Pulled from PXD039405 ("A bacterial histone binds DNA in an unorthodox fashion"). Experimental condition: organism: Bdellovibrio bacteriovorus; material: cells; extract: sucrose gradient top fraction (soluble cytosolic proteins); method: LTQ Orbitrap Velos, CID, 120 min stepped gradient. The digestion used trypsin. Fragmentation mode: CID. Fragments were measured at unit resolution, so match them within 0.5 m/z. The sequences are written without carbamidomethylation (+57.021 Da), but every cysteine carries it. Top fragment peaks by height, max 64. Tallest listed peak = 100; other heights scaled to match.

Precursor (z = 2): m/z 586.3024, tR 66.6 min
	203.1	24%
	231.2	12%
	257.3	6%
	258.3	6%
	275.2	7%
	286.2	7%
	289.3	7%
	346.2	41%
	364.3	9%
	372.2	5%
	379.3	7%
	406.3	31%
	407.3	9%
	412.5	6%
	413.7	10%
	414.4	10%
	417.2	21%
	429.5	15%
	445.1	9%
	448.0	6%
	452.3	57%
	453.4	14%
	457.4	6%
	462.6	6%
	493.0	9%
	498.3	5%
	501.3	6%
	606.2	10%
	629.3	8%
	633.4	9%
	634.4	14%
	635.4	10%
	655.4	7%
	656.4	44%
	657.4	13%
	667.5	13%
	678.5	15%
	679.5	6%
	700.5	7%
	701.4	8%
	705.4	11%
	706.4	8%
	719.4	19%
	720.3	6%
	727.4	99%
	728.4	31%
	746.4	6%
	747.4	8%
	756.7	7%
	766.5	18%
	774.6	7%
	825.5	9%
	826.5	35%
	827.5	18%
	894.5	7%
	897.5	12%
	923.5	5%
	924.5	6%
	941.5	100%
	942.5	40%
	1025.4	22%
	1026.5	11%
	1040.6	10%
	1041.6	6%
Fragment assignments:
m/z 203.1: a2
m/z 231.2: b2
m/z 275.2: y2
m/z 346.2: b3
m/z 364.3: y6(2+)
m/z 406.3: y3
m/z 407.3: y3 13C
m/z 417.2: a4
m/z 498.3: b5-H2O
m/z 629.3: b6
m/z 656.4: y5
m/z 657.4: y5 13C
m/z 727.4: y6
m/z 728.4: y6 13C
m/z 766.5: b7
m/z 826.5: y7
m/z 827.5: y7 13C
m/z 897.5: b8
m/z 923.5: y8-H2O
m/z 924.5: y8-NH3
m/z 941.5: y8
m/z 942.5: y8 13C
m/z 1025.4: b9
m/z 1026.5: b9 13C
m/z 1040.6: y9
m/z 1041.6: y9 13C
Peptide call: MVDVALHMQK
Chance of being right: 0.99
Mods: none | Chemical formula: C50H86N14O14S2 | Theoretical neutral mass: 1170.5889 Da | Mass error: +1.1 ppm | Explained intensity: 63% | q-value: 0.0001 | Organism: Bdellovibrio bacteriovorus | Residues the ladder does not order: none